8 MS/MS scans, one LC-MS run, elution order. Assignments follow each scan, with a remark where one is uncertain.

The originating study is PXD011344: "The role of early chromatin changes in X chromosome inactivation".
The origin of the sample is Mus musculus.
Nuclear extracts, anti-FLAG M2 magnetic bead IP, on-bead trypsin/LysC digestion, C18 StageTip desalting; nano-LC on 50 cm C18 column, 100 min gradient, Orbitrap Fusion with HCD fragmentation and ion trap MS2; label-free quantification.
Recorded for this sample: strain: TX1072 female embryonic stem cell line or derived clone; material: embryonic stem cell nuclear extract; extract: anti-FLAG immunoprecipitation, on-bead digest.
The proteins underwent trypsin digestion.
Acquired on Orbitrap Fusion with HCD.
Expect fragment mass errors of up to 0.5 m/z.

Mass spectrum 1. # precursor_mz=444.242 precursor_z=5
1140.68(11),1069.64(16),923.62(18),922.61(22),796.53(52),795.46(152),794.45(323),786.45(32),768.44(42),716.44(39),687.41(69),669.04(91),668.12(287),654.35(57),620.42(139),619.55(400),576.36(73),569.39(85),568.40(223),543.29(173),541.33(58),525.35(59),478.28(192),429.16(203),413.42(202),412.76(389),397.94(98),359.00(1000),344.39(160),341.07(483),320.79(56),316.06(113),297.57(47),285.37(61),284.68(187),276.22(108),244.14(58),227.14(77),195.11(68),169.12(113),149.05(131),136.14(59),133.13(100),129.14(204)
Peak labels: y5 = 568.40; y5^2+ = 284.68; y7 +PE = 794.45; y7^2+ = 397.94; y9 +FK = 1069.64; y10 +A = 1140.68; y11^2+ +P = 619.55; y11^3+ = 413.42; y12^2+ +P = 668.12; y13^2+ +P = 716.44; y13^3+ = 478.28; b2 +DQ = 244.14; b7 = 786.45; b2-NH3 = 227.14; b7-H2O = 768.44; y5 isotope = 569.39
Assignment: DQLRDASPPPAFKPEPPKAR
Confidence: 0.99
Mods: none
Organism: Mus musculus

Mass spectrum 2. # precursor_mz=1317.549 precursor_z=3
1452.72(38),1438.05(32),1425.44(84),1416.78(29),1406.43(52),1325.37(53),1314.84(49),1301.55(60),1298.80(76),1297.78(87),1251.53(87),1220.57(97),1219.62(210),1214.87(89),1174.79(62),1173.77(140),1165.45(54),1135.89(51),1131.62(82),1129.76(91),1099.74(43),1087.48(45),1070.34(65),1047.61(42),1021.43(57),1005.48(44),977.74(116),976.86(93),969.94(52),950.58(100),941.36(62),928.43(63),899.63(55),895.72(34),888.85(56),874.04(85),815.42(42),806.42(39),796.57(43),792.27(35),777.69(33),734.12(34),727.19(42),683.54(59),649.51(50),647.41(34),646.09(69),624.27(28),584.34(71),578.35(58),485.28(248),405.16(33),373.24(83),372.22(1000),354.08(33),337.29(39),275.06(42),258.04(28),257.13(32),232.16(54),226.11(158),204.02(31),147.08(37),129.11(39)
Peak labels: y1 +K = 147.08; y2 +Q = 275.06; y3 +P = 372.22; y4 +I = 485.28; y5 +V = 584.34; y6 +V = 683.54; y8 +EE = 941.36; y11 +SGE = 1214.87; y12 +S = 1301.55; y13 +D = 1416.78; b23^2+ = 1325.37; y1-H2O = 129.11; y2-H2O = 257.13; y3 isotope = 373.24
Assignment: MAPPPKEVEEDSEDEEM(ox)SEDEDDSSGEEEVVIPQK
Confidence: 0.70
Alternatives: M(ox)APPPKEVEEDSEDEEMSEDEDDSSGEEEVVIPQK, 0.15
The peaks do not settle the modification site.
Organism: Mus musculus

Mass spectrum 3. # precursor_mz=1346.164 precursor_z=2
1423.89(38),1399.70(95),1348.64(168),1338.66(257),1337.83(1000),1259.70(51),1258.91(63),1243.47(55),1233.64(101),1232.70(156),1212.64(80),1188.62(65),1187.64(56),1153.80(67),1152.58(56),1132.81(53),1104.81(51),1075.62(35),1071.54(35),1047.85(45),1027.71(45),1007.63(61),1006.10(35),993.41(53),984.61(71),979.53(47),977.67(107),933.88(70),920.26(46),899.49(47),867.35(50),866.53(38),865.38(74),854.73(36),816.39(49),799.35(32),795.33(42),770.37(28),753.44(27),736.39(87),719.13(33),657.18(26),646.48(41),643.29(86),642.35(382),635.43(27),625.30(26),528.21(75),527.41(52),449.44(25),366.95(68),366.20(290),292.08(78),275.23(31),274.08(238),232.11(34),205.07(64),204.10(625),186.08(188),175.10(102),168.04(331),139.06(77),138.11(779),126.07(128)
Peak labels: y1 +R = 175.10; y5 = 635.43; y6 +T = 736.39; y7 +E = 865.38; b4 = 527.41; b5 +D = 642.35; b6 +K = 770.37; b7 +E = 899.49; b8 +Q = 1027.71; y9-H2O = 1075.62; y10-H2O = 1188.62; b5-NH3 = 625.30; b6-NH3 = 753.44; b10-NH3 = 1212.64; b5 isotope = 643.29; y7 isotope = 866.53
Assignment: RLQEDKEQMAQQLVEETQGFQR
Confidence: 0.90
Mods: none
Organism: Mus musculus

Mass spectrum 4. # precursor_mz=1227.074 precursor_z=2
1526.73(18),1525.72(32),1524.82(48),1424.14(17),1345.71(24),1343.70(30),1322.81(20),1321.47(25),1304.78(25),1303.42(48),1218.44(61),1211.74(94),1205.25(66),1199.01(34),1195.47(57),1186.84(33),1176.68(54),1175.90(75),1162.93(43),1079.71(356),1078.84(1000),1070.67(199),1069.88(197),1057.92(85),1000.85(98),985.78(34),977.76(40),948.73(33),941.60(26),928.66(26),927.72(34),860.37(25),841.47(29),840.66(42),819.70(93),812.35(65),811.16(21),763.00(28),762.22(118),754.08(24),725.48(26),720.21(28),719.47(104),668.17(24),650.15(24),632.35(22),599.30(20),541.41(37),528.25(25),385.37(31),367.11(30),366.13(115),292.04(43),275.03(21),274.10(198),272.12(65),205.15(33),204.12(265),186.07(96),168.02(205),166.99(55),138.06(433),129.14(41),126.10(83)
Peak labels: y2 +PR = 272.12; y3 +I = 385.37; y5 +GV = 541.41; y7 +AI = 725.48; y9 +DS = 927.72; b7 = 668.17; y12-NH3 = 1304.78; b7-H2O = 650.15; y9 isotope = 928.66
Assignment: TYSMGGAYTAEQEHDSAIGVIPR
Confidence: 0.90
Mods: none
Organism: Mus musculus

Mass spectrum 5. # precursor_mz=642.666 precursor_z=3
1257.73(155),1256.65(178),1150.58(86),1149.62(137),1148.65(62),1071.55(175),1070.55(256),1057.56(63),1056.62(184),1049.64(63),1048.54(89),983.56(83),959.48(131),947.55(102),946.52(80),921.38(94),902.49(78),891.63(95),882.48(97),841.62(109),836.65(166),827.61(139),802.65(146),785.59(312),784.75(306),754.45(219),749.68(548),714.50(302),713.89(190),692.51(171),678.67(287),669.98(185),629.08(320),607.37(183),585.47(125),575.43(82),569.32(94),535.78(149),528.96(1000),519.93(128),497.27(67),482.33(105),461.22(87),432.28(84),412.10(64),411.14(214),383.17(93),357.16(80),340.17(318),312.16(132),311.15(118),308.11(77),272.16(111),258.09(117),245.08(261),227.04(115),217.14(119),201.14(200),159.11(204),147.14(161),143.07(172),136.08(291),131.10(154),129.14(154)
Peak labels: y1 +K = 147.14; y5 = 607.37; y6 +F = 754.45; y7 +K = 882.48; y8 +T = 983.56; y9 +S = 1070.55; y9^2+ = 535.78; y10^2+ +V = 585.47; y11 +S = 1256.65; y11^2+ = 629.08; y12^2+ +V = 678.67; y13^2+ +A = 713.89; y14^2+ +A = 749.68; y15^2+ +A = 784.75; y16^2+ +L = 841.62; b2 +ED = 245.08; y1-H2O = 129.14; b2-H2O = 227.04; b3-H2O = 340.17; b4-H2O = 411.14; b5-H2O = 482.33; a2 = 217.14; Y immonium = 136.08; b4-H2O isotope = 412.10; y9 isotope = 1071.55; y11 isotope = 1257.73
Assignment: EDLAAAVSVSTKFPAYEK
Confidence: 0.99
Mods: none
Organism: Mus musculus

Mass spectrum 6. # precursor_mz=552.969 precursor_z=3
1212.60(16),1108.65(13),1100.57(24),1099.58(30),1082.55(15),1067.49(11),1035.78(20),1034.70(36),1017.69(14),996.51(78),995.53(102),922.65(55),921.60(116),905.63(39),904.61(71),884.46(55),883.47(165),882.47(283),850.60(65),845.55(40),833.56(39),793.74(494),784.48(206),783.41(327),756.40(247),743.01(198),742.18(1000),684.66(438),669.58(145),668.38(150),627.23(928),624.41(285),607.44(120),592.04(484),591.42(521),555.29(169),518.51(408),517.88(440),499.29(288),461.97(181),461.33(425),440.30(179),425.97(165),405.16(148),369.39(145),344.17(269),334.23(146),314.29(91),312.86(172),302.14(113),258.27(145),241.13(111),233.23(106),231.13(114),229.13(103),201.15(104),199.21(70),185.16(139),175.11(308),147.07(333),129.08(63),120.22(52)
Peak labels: y5 = 624.41; y5^2+ = 312.86; y7 +LL = 850.60; y7^2+ = 425.97; y8 +A = 921.60; y8^2+ = 461.33; y9 +I = 1034.70; y9^2+ = 517.88; y10^2+ +F = 591.42; y11^2+ +A = 627.23; y12^2+ +D = 684.66; y14^2+ +CD = 793.74; b4 = 405.16; y5-NH3 = 607.44; y7-NH3 = 833.56; y8-NH3 = 904.61; a2 = 147.07; y1 or b2 = 175.11; y13^2+ or b14^2+ = 742.18; F immonium = 120.22; y8-NH3 isotope = 905.63; y8 isotope = 922.65; y9 isotope = 1035.78
Assignment: ACDDAFIALLPVRPR
Confidence: 0.99
Mods: none
Organism: Mus musculus

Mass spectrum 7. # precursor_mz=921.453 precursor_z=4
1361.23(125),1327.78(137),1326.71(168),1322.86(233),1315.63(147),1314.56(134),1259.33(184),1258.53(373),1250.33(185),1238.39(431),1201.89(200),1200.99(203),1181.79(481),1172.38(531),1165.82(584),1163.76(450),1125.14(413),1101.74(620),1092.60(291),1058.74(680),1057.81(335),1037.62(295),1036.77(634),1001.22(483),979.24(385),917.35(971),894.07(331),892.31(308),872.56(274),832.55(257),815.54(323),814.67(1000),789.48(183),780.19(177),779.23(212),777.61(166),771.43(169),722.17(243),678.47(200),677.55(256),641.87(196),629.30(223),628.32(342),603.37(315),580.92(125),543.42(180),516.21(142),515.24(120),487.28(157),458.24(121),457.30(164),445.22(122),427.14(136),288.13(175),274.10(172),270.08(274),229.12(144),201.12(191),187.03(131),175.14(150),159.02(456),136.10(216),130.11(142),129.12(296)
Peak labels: y1 +R = 175.14; y2 +L = 288.13; y4 +KA = 487.28; y9 = 1058.74; y10 +N = 1172.38; y14^2+ = 814.67; y17^2+ +LTD = 979.24; y18^2+ +D = 1036.77; y20^2+ +EE = 1165.82; y20^3+ = 777.61; y21^2+ +A = 1200.99; y22^2+ +N = 1258.53; y23^2+ +E = 1322.86; b8 = 892.31; b11^2+ +FEN = 641.87; b12^2+ +A = 677.55; b3-NH3 or y2-H2O = 270.08; W immonium = 159.02
Assignment: KASAFNSWFENAEEDLTDPVRCNSLEEIKALR
Confidence: 0.90
Mods: none
Organism: Mus musculus

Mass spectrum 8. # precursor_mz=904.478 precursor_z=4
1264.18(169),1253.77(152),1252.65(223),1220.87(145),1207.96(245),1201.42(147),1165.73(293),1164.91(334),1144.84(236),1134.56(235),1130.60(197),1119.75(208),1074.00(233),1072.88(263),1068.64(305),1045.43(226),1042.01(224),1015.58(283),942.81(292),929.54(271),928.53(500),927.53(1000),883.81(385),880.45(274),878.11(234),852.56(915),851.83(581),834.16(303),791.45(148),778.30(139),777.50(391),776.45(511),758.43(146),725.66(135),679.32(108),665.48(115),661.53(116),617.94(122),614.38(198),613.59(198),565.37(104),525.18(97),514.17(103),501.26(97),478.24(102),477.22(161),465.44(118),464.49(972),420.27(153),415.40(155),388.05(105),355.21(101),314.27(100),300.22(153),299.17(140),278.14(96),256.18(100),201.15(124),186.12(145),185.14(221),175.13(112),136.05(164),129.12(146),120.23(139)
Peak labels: y1 +R = 175.13; y9 = 927.53; y9^2+ = 464.49; y18^2+ = 851.83; b2 +VR = 256.18; b5 +PVL = 565.37; b8 +EGE = 880.45; b10 +ST = 1068.64; b12 +PS = 1252.65; b16^2+ = 834.16; b17^2+ +V = 883.81; y6-H2O = 614.38; F immonium = 120.23; y9 isotope = 928.53; b12 isotope = 1253.77
Assignment: VRPVLEGESTPSPGFLVFPPGPAGPSDPPTGLSLSR
Confidence: 0.90
Mods: none
Organism: Mus musculus